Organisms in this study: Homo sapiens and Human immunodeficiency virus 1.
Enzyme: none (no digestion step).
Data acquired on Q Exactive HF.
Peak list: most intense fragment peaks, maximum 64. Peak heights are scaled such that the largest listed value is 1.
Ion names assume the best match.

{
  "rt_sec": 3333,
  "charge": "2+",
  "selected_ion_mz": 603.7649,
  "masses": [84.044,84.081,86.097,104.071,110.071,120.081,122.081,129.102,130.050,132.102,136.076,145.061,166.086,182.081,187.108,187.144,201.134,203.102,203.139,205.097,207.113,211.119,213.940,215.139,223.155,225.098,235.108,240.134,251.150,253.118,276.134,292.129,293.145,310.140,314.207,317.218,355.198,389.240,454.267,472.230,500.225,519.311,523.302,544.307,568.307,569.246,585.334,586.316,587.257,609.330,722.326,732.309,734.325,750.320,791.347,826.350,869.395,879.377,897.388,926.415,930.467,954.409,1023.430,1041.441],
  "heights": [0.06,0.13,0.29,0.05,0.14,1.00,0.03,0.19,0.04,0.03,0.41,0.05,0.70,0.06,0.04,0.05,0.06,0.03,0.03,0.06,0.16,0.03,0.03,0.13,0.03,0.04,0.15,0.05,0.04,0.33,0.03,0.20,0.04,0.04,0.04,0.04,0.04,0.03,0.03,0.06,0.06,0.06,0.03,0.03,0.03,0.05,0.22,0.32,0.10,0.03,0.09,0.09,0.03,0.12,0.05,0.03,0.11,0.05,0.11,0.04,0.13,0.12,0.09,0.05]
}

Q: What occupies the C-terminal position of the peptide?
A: Phenylalanine, written F.

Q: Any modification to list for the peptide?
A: No, nothing to report.

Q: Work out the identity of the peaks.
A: {"F immonium": 120.081, "y1": 166.086, "Y immonium": 136.076, "y2": 253.118, "y3-H2O": 292.129, "a2": 207.113, "b2": 235.108, "H immonium": 110.071, "b8": 954.409, "b6": 750.320, "b7": 897.388, "a7": 869.395, "b5": 587.257, "b9-H2O": 1023.430, "a6": 722.326, "b6-H2O": 732.309, "int. FG": 205.097, "b4": 500.225, "a4": 472.230, "Q-NH3 immonium": 84.044, "b5-H2O": 569.246, "b7-H2O": 879.377, "int. GS": 145.061, "b9": 1041.441, "a8": 926.415, "int. HS": 225.098, "y3": 310.140, "y7-H2O": 826.350}

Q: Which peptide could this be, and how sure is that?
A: YAQHSYFGSF - 0.99

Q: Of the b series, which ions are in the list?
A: b2, b4, b5, b6, b7, b8 and b9.

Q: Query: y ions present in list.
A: y1, y2 and y3.

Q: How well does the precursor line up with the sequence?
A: The deviation from the calculated m/z of 603.7644 is +0.9 ppm.

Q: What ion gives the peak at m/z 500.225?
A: What appears at m/z 500.225 is b4, namely the first 4 residues (YAQH), charge 1+.